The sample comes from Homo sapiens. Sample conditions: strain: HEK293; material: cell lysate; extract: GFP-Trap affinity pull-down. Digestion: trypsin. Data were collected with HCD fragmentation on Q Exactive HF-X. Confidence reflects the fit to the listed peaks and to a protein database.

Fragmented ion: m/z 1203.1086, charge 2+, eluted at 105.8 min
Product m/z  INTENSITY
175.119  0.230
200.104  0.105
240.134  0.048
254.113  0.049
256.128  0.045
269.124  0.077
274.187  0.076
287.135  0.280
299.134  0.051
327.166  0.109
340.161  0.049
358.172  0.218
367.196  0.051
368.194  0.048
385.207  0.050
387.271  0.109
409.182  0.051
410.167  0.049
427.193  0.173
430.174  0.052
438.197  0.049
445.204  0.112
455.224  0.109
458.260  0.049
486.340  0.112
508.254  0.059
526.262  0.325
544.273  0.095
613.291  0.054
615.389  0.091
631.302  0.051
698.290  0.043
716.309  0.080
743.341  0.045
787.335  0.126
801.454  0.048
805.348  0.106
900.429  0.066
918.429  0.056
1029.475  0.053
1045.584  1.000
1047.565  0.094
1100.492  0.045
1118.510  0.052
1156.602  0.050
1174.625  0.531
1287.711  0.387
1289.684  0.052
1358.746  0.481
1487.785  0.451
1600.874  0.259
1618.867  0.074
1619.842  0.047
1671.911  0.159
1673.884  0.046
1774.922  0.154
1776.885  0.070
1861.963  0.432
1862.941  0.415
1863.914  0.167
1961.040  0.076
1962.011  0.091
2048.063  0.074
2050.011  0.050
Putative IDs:
* SAQASVSCALEALEPFWEVLVR - 99%
Precursor error: -2.9 ppm; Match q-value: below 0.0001; Protein: Protein deacetylase HDAC6 (HDAC6, Q9UBN7); Location: 419-440
Explained peaks: y1 at 175.12; internal AQ at 200.10; b3-H2O at 269.12; y2 at 274.19; b3 at 287.14; b4-H2O at 340.16; b4 at 358.17; internal ALEA at 385.21; y3 at 387.27; b5-H2O at 427.19; b5 at 445.20; y4 at 486.34; b6-H2O at 526.26; b6 at 544.27; b7-H2O at 613.29; y5 at 615.39; b7 at 631.30; b8-H2O at 716.31; b9-H2O at 787.34; y6 at 801.45; b9 at 805.35; b10-H2O at 900.43; b10 at 918.43; b11-H2O at 1029.48; y8 at 1045.58; b12 at 1118.51; y9-H2O at 1156.60; y9 at 1174.63; y10 at 1287.71; y11 at 1358.75; y12 at 1487.79; y13 at 1600.87; y14 at 1671.91; y15 at 1774.92; y16 at 1861.96; y18 at 2048.06